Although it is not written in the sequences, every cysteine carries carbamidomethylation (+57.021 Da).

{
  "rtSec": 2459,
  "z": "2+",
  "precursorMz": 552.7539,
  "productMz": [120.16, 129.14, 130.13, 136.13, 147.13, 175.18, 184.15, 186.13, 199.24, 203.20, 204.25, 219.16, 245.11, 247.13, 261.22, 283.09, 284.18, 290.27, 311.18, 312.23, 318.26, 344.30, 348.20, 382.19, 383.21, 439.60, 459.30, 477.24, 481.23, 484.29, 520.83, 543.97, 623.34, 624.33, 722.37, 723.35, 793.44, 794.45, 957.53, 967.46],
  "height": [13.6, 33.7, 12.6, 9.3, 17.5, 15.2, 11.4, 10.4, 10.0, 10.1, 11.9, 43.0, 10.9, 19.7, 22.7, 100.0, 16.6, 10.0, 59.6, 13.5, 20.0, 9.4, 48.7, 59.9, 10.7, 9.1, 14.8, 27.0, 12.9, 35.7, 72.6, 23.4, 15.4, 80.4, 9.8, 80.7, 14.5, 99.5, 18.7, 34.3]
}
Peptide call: M[Oxidation]YAVFQ[Deamidated]SGGK
Posterior probability: 0.99
Alternatives: nothing close
PTMs: oxidation on M1 and deamidation on Q6
Calculated monoisotopic mass: 1103.4957 Da
Matched intensity: 66%
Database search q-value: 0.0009
Neutral mass: 1103.493 Da
Order taken from the database: none
Fragment assignments: 120.16 immonium F | 129.14 y1-H2O | 136.13 immonium Y | 147.13 y1 | 186.13 y2-H2O | 204.25 y2 | 261.22 y3 | 283.09 a2 | 311.18 b2 | 348.20 y4 | 382.19 b3 | 383.21 b3 iso1 | 459.30 y5-H2O | 477.24 y5 | 481.23 b4 | 543.97 prec-H2O^2 | 624.33 y6 | 723.35 y7 | 794.45 y8 | 957.53 y9

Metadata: Experimental condition: organism: Salmonella enterica serovar Typhimurium; material: cells; medium: M9CA medium with glucose. Proteolysis was carried out with trypsin. Spectrometer: Orbitrap Fusion Lumos. Fragments were measured at unit resolution, so match them within 0.5 m/z.